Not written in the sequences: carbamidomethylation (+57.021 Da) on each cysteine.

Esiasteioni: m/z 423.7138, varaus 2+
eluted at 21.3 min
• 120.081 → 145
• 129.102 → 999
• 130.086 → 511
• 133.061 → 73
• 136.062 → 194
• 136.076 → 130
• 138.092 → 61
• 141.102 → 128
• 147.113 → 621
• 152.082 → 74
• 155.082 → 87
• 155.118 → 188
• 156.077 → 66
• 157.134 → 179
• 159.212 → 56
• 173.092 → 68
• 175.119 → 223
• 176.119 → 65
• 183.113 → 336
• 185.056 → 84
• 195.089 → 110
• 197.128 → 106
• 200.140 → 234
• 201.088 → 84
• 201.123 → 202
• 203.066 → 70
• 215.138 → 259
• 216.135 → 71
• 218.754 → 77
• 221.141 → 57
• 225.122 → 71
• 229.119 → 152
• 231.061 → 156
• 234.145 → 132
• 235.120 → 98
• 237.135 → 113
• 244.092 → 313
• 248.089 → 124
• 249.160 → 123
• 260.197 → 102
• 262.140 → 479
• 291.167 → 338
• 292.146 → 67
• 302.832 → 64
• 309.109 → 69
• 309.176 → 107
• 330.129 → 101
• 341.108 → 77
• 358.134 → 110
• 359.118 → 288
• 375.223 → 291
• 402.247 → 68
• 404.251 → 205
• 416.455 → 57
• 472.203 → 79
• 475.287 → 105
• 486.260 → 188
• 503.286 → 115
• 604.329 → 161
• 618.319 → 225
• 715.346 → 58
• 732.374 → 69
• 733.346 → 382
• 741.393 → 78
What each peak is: {"y1": 147.113, "y2": 262.140, "y3": 375.223, "y4": 503.286, "y5": 618.319, "y6": 733.346, "b2": 229.119, "b4": 472.203, "y1-18": 129.102, "y1-17": 130.086, "y4-17": 486.260, "a2": 201.123, "DDQ internal": 359.118}
Proposed peptide: LDDQLDK - 98%
Formula: C35H59N9O15
Mass error: -0.0 ppm
Explained intensity: 42%
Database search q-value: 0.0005
Measured neutral mass: 845.413 Da
Order not shown by the fragments: none
Likely also present: IEEALGSK (2+), giving y2 234.145, y3 291.167, y4 404.251, y5 475.287, y6 604.329

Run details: Species in the dataset: Candida albicans and Proteus mirabilis HI4320. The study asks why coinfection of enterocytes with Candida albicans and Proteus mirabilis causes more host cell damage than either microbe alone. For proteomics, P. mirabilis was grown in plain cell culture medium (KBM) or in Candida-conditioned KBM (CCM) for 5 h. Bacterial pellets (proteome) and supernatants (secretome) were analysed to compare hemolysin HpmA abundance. Experimental condition: strain: HI4320; medium: KBM cell culture medium; treatment: none (unconditioned medium); time: 5 h. Digestion of the proteins employed trypsin. Spectra from Q Exactive HF.